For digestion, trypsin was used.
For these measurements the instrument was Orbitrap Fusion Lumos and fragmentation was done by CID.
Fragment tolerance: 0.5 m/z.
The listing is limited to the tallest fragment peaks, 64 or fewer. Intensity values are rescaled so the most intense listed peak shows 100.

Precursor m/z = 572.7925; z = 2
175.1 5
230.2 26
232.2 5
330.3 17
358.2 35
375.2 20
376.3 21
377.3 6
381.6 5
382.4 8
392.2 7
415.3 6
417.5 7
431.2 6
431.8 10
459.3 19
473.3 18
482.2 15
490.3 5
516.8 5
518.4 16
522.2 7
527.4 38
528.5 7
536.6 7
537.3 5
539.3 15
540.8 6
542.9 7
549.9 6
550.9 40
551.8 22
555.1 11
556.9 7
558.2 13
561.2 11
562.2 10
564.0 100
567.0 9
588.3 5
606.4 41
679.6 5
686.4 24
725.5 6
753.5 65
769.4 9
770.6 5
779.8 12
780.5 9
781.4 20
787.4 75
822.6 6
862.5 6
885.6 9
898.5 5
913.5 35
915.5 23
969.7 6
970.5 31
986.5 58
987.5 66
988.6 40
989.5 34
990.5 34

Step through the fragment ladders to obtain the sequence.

The precursor appears at m/z 572.7925 with charge 2+; its neutral mass is 1143.570 Da.

y series, C-terminal end first, starting from the mass of water plus a proton (19.018):
y1 175.1: +156.1 = R
y2 232.2: +57.1 = G
y3 392.2: +160.0 = C(+57.02)
y4 539.3: +147.1 = F
y5 686.4: +147.1 = F
y6 787.4: +101.0 = T
Delta (MH+ - last y): 357.2 = Q with the terminal +229.16

With a proton (1.007) as the starting point, the b ladder from the N-terminus reads:
b1 358.2: +357.2 = Q with the terminal +229.16
b2 459.3: +101.1 = T
b3 606.4: +147.1 = F
b4 753.5: +147.1 = F
b5 913.5: +160.0 = C(+57.02)
b6 970.5: +57.0 = G
From the last b ion to the whole peptide (MH+, less water): 156.1 = R

The peptide assignment is [+229.1629]-QTFFC[+57.0215]GR, for which the calculated mass is 1143.570 Da.

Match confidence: 99%
Peak assignments:
175.1: y1
232.2: y2
330.3: a1
358.2: b1
375.2: y3-NH3
392.2: y3
459.3: b2
522.2: y4-NH3
539.3: y4
564.0: parent-H2O^2
588.3: b3-H2O
606.4: b3
686.4: y5
725.5: a4
753.5: b4
769.4: y6-H2O
787.4: y6
885.6: a5
913.5: b5
970.5: b6